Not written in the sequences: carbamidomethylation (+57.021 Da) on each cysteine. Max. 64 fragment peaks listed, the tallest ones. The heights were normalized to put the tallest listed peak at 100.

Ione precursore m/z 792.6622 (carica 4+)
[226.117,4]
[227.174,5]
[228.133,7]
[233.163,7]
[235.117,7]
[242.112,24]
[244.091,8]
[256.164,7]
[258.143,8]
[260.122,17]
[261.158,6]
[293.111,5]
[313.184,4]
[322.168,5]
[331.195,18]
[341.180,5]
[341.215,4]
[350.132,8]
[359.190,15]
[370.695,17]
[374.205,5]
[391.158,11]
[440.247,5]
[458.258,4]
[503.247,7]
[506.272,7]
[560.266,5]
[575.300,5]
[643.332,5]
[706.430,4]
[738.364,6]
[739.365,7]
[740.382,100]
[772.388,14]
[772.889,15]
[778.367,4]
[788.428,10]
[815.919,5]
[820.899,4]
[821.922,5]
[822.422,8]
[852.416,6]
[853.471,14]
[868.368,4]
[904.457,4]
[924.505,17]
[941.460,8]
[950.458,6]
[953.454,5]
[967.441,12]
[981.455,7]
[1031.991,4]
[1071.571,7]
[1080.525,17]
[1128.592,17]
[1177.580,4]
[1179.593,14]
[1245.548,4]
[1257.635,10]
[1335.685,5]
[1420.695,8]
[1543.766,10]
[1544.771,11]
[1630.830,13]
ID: TTGVVLDSGDGVTHVVPIYEGFAIPHSIMR
Estimated probability: 0.90
Other possibilities: -
Modified residues: none
Calculated mass: 3166.6121 Da
Cleavages seen: 13 of 29
Fragment matches: internal PH at 235.117, b(3)-H2O at 242.112, internal GVV at 256.164, internal TGV at 258.143, b(3) at 260.122, internal YE at 293.111, y(5)(2+) at 322.168, a(4) at 331.195, b(4)-H2O at 341.180, internal YEG at 350.132, b(4) at 359.190, y(6)(2+) at 370.695, internal PIY at 374.205, b(5)-H2O at 440.247, b(5) at 458.258, internal PIYE at 503.247, y(4) at 506.272, internal PIYEG at 560.266, y(5) at 643.332, y(6) at 740.382, y(14)(2+) at 815.919, y(7) at 853.471, y(8) at 924.505, y(9) at 1071.571, y(10) at 1128.592, y(11) at 1257.635, y(12) at 1420.695, y(14) at 1630.830

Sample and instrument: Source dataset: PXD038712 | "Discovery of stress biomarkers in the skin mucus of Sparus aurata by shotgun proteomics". Sample from Sparus aurata. The sample: material: skin mucus; treatment: hypoxia. Proteins were cut into peptides with trypsin. Spectra were acquired on Q Exactive.